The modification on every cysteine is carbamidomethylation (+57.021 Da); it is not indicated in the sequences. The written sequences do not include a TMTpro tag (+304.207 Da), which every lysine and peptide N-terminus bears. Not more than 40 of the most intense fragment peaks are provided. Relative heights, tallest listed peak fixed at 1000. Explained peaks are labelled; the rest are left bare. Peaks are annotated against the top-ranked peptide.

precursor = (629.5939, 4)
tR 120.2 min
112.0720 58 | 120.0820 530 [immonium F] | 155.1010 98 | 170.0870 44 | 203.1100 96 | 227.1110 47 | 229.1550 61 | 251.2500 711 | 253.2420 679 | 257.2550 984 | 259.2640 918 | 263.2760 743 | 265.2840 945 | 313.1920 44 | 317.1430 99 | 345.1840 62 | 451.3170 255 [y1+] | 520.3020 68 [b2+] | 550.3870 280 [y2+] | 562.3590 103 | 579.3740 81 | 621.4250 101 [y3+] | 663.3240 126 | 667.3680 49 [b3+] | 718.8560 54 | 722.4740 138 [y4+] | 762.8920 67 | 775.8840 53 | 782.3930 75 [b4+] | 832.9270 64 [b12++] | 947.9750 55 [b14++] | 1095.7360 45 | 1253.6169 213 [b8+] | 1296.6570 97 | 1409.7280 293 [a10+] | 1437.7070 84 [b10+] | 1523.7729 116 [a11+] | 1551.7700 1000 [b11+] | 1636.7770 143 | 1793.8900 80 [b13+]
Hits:
1) TNFDAERDALNIETAVK - high, 99%
Chemical formula: C97[13C]14H181N25[15N]4O36 | Monoisotopic mass: 2514.3575 Da | Error: -4.4 ppm | Cleavages seen: 11 of 16 | Order taken from the database: T1-N2, A5-D8, A9-L10

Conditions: Sample origin: Cricetulus griseus. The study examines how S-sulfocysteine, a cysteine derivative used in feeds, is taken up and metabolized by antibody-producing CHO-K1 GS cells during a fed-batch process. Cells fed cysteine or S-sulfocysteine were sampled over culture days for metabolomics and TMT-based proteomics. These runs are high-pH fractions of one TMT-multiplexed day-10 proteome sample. Sample conditions: run type: fraction series; strain: CHO-K1 GS; material: cells; extract: tryptic peptides, high pH reversed-phase fraction; fraction: fraction 2. Digestion was done with trypsin. Acquisition instrument: timsTOF Pro.